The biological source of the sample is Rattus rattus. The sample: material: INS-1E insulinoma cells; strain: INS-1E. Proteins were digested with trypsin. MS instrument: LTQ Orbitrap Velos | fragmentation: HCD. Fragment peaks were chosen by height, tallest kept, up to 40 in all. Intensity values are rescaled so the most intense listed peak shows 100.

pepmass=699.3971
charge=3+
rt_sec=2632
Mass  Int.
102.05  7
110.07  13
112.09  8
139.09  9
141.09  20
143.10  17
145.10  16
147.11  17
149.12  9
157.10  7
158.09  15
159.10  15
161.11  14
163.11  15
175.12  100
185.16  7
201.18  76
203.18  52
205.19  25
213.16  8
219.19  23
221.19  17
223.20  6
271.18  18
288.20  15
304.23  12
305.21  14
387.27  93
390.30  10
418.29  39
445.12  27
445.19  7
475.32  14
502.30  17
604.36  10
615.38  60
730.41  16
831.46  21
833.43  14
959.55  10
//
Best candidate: (+304.21)-LGENDK(+304.21)TDLDVIR, probability 99%
Formula: C76[13C]14H154N24[15N]2O30
Error: -1.9 ppm
Share of listed intensity explained: 55%
Bonds covered: 11 of 12
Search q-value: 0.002
Neutral mass: 2095.169 Da
Peak annotations: 102.05 imm(E) | 112.09 imm(R-NH3) | 158.09 y1-NH3 | 175.12 y1 | 185.16 int VI-CO | 213.16 int VI | 271.18 y2-NH3 | 288.20 y2 | 305.21 cleaved tag | 387.27 y3 | 390.30 a1 | 418.29 b1 | 445.19 int TDLD | 475.32 b2 | 502.30 y4 | 604.36 b3 | 615.38 y5 | 730.41 y6 | 831.46 y7 | 833.43 b5